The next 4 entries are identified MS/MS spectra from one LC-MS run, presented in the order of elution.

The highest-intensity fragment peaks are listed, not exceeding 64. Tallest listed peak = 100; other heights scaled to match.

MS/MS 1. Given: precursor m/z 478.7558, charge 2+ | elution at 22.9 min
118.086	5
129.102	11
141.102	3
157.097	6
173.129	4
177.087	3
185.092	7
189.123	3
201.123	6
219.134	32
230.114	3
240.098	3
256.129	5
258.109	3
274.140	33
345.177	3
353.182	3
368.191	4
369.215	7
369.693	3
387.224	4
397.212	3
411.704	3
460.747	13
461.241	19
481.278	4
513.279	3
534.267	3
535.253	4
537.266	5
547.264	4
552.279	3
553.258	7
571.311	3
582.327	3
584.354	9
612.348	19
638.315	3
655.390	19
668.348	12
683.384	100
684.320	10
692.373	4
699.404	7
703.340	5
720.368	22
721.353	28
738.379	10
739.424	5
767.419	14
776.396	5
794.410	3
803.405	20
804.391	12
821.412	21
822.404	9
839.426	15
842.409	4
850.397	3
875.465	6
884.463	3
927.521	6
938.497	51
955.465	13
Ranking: {"QEKPSPATV": "probable"}
Cleavages seen: 5 of 8 | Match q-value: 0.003
Fragment ions:
y2	219.134
b7-NH3	721.353
b7-H2O	720.368
b8-H2O	821.412
b8	839.426
b7	738.379
b8-NH3	822.404
y4-H2O	369.215
y7	699.404
b5-NH3	553.258
y2-H2O	201.123
internal SPA	256.129
y1	118.086
y4	387.224
b3-H2O	368.191
internal PSPA	353.182
b2-H2O	240.098
b5-H2O	552.279
b8-NH3²⁺	411.704
a2	230.114
y6	571.311
b2	258.109
b7²⁺	369.693

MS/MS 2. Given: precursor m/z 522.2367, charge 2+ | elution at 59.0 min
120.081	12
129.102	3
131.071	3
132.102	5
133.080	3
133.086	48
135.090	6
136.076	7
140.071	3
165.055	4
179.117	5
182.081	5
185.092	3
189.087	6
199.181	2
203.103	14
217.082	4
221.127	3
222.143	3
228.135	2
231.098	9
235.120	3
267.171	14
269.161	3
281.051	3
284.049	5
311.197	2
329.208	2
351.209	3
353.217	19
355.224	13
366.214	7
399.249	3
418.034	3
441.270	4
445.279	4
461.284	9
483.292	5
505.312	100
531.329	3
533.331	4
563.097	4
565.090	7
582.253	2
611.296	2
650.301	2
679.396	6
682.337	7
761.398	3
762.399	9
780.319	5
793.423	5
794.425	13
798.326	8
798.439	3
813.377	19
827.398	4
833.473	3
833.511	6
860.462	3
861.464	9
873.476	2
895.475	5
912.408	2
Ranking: {"TEMAMNPHI": "probable"}
Cleavages seen: 6 of 8 | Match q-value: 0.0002
Fragment ions:
y7	813.377
a2	203.103
b2	231.098
y3	366.214
y6	682.337
y1	132.102
y2	269.161
y5	611.296

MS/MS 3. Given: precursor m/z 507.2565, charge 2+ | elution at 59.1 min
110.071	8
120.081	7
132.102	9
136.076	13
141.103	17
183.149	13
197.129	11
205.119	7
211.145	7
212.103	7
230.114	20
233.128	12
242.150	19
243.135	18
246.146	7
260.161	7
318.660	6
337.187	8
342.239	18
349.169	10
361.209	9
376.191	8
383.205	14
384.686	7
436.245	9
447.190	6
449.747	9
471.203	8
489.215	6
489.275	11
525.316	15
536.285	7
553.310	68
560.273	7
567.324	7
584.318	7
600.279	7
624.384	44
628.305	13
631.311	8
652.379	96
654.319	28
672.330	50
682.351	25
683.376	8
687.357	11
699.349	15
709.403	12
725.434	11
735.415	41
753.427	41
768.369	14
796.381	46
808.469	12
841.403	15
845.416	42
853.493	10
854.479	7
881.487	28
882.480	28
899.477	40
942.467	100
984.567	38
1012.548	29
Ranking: {"APYDAIHVGA": "secure"}
Cleavages seen: 6 of 9 | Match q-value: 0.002
Fragment ions:
y9	942.467
y8	845.416
y7	682.351
a2	141.103
y4	383.205
b7	768.369
Y immonium	136.076
H immonium	110.071
b6	631.311
b7²⁺	384.686
y6	567.324
y3	246.146
internal PYDAI	560.273
b4	447.190

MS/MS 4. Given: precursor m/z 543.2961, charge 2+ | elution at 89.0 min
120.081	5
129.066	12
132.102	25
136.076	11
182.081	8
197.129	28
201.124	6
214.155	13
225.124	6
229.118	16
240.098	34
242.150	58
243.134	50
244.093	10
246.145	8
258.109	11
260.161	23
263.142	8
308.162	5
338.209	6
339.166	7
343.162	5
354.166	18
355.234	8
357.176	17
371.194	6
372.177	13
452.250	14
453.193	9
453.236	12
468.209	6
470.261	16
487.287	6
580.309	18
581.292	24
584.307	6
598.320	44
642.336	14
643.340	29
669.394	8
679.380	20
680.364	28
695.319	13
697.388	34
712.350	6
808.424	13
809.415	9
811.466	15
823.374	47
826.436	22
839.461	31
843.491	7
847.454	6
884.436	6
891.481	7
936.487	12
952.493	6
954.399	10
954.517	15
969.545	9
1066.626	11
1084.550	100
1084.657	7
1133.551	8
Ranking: {"QLLDQVEQI": "secure"}
Cleavages seen: 7 of 8 | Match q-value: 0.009
Fragment ions:
b2	242.150
y2-NH3	243.134
b5	598.320
internal EQ-H2O	240.098
b6	697.388
b6-NH3	680.364
y1	132.102
b5-NH3	581.292
y2	260.161
b7	826.436
b6-H2O	679.380
b5-H2O	580.309
internal LDQ	357.176
internal LD	229.118
b4	470.261
b4-H2O	452.250
y3-NH3	372.177
a2	214.155
b7-H2O	808.424
b4-NH3	453.236
b8-H2O	936.487
internal EQ	258.109
internal DQ	244.093
b3	355.234
a6	669.394
internal LD-CO	201.124
b2-NH3	225.124
y3-H2O	371.194
b3-NH3	338.209
internal DQV	343.162

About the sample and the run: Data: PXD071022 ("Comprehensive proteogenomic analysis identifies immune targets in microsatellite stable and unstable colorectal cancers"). Sample from Homo sapiens. Experimental condition: material: primary tumor tissue (large intestine); clinical group: mucinous adenocarcinoma; extract: HLA class I peptides (W6/32 immunoprecipitation). Take into account that no protease digestion was applied to these peptides. Run on Orbitrap Ascend.